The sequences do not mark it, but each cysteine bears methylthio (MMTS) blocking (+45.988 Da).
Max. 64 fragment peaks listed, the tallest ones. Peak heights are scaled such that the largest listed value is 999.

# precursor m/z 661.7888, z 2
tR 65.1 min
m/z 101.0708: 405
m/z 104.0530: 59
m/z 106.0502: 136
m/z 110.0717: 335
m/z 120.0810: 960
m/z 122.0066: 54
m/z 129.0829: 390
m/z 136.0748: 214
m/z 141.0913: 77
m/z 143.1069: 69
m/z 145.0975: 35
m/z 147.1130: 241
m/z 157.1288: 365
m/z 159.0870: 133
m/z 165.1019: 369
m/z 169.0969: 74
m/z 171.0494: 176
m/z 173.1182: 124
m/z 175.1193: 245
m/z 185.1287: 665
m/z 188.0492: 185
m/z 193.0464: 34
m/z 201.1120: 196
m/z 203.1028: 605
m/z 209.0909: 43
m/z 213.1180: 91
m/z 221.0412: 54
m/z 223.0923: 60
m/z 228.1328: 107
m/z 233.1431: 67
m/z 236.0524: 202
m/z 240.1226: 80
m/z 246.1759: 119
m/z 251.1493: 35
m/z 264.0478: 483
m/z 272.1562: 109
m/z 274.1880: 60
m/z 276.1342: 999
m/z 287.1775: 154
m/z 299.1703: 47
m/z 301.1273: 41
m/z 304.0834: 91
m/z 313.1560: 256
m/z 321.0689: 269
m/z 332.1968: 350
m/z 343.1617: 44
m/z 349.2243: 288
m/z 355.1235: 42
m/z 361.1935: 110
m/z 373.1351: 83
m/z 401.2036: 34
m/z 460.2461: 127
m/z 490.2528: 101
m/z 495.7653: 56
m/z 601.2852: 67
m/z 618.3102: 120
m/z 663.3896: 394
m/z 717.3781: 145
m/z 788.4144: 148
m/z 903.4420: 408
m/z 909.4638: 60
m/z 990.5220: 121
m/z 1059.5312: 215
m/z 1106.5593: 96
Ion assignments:
* 147.1130 = y1 +K
* 490.2528 = y4 +EDV
* 618.3102 = y5 +Q
* 717.3781 = y6 +V
* 788.4144 = y7 +A
* 903.4420 = y8 +D
* 1059.5312 = y10 +GV
* 264.0478 = b2 +NC
* 321.0689 = b3 +G
* 601.2852 = y5-NH3
* 236.0524 = a2
* 101.0708 = imm Q
Likeliest peptide: NCGVDAVQEDVK
ID confidence: almost certain
Elemental formula: C52H87N15O21S2; Precursor mass error: -0.9 ppm; Explained intensity: 22%; Bonds covered: 8 of 11; Organism: Gallus gallus; Precursor neutral mass: 1321.563 Da; Residues whose order the peaks leave open: N1-C2, E9-V11

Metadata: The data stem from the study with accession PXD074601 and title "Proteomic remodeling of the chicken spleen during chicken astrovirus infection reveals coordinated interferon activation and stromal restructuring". The biological source of the sample is Gallus gallus. The sample: strain: specific-pathogen-free White Leghorn; material: spleen; time: 4 days post-infection. The proteins had been digested by trypsin. Mass spectrometer: Q Exactive.